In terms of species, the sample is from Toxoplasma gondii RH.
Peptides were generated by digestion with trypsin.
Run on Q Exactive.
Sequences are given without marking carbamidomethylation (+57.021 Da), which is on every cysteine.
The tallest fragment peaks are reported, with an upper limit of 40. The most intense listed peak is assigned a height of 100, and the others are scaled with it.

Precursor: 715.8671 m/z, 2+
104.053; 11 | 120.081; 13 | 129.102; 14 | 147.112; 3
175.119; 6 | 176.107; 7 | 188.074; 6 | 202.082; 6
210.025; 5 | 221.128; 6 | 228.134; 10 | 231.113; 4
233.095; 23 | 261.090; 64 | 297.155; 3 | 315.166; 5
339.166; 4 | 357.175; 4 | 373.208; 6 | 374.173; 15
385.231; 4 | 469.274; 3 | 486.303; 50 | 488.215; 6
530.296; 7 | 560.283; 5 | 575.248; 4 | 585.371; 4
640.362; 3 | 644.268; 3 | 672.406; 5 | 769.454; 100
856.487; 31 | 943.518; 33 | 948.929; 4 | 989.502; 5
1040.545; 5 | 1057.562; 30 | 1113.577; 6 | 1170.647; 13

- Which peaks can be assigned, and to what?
  Imm-M: 104.053
y1: 175.119
internal NS: 202.082
internal LN: 228.134
a2: 233.095
b2: 261.090
internal LNS-H2O: 297.155
internal LNS: 315.166
internal ELN-H2O: 339.166
internal ELN: 357.175
b3: 374.173
y7 2+: 385.231
y4-NH3: 469.274
y4: 486.303
b4: 488.215
b5: 575.248
y5: 585.371
b6-H2O: 644.268
y6: 672.406
y7: 769.454
y8: 856.487
y9: 943.518
y10: 1057.562
y11: 1170.647

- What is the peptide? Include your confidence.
  MELNSSPSVPLTR - 0.99

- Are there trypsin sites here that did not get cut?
  It has none.

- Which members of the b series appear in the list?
  b2, b3, b4 and b5.